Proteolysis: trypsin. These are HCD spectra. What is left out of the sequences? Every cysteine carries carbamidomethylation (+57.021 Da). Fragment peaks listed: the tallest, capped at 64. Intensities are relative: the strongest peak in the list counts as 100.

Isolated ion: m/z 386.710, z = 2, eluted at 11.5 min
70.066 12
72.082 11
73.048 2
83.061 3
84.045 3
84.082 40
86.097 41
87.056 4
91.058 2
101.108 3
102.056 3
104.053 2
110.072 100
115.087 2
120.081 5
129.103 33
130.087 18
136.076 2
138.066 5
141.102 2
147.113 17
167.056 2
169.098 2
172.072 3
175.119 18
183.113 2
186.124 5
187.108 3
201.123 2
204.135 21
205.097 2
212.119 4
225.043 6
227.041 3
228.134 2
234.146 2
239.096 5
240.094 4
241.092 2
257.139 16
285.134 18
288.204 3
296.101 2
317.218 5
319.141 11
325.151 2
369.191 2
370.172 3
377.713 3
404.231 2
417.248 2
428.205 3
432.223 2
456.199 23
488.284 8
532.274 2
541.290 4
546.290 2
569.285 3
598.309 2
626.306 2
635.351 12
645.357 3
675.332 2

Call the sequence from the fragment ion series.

A precursor at m/z 386.710 with charge 2+ means a neutral mass of 771.405 Da.

y ions in order from the C-terminus, measured from water plus a proton (19.018):
y1 147.113: +128.095 = K
y2 204.135: +57.022 = G
y3 317.218: +113.083 = L/I
y5 488.284: +171.066 = tentatively G + N, order unknown
y6 635.351: +147.067 = F
From the final y ion to the whole peptide (MH+): 137.06 = H

b ions: N-terminus first, starting mass one proton (1.007):
b2 285.134: +284.127 = tentatively F + H, order unknown
b4 456.199: +171.065 = tentatively G + N, order unknown
b5 569.285: +113.086 = L/I
b6 626.306: +57.021 = G
Last b -> MH+ - H2O (whole peptide): 128.10 = K

Partial sequence: HF[171.065 Da]LGK. L = Leu or Ile.

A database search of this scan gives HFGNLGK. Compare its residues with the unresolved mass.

171.065 = GN (calculated 171.064)
Whole peptide: calculated 771.403 Da, measured 771.405.

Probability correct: 99%
Ions assigned:
ion	m/z
y1	147.113
y2	204.135
y3	317.218
y5	488.284
y6	635.351
b2	285.134
b4	456.199
b5	569.285
b6	626.306
y1-18	129.103
y1-17	130.087
y2-18	186.124
y2-17	187.108
a2	257.139
a4	428.205
a5	541.290
a6	598.309
int GN	172.072
int FG	205.097
int NL	228.134
int FGN	319.141
int FGNL	432.223
immonium K-17	84.082
immonium L/I	86.097
immonium N	87.056
immonium K	101.108
immonium H	110.072
immonium F	120.081